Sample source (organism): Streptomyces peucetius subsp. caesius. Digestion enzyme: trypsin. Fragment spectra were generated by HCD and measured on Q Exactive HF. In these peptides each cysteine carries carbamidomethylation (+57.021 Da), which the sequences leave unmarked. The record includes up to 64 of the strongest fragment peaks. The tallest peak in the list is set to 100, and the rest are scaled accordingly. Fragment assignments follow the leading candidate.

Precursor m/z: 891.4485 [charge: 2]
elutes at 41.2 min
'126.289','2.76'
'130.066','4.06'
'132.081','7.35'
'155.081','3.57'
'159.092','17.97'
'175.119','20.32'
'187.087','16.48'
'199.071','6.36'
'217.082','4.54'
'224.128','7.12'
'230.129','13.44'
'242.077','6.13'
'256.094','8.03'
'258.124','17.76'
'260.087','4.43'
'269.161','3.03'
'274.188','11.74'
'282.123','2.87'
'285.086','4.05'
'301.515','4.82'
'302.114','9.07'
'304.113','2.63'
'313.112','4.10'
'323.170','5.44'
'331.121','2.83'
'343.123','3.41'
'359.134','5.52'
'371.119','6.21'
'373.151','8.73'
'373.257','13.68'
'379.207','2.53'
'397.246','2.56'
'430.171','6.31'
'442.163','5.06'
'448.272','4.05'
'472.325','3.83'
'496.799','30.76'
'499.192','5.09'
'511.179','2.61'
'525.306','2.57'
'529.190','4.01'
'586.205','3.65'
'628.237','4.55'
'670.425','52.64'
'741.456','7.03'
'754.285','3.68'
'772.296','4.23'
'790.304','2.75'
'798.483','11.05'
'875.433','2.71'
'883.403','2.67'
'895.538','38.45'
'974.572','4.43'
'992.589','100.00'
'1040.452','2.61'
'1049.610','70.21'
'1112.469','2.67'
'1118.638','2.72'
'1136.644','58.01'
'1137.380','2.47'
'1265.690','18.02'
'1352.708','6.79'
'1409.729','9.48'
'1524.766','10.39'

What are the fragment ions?
y10 at 992.589 | y11 at 1049.610 | y12 at 1136.644 | y6 at 670.425 | y9 at 895.538 | y10++ at 496.799 | y1 at 175.119 | y13 at 1265.690 | Imm-W at 159.092 | b2 at 258.124 | y3 at 373.257 | a2 at 230.129 | y2 at 274.188 | y8 at 798.483 | y16 at 1524.766 | y15 at 1409.729 | int WD at 302.114 | b3 at 373.151 | y7 at 741.456 | y14 at 1352.708 | int SE-H2O at 199.071 | b4 at 430.171 | int DGS-H2O at 242.077 | int WDG at 359.134 | int PPGA at 323.170 | b5-H2O at 499.192 | b6-H2O at 628.237 | int SE at 217.082 | y10-H2O at 974.572 | int DGS at 260.087 | b8-H2O at 772.296 | y9++ at 448.272 | y4 at 472.325 | int GP at 155.081 | b8 at 790.304 | y12-H2O at 1118.638 | b12 at 1112.469 | int SES at 304.113 | y11++ at 525.306 | int PTVV at 397.246

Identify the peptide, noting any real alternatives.
AWDGSESGPPGAPTVVVR - 99%

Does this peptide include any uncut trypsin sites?
No.

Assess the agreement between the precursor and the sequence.
The expected m/z is 891.4445, making the error +4.5 ppm.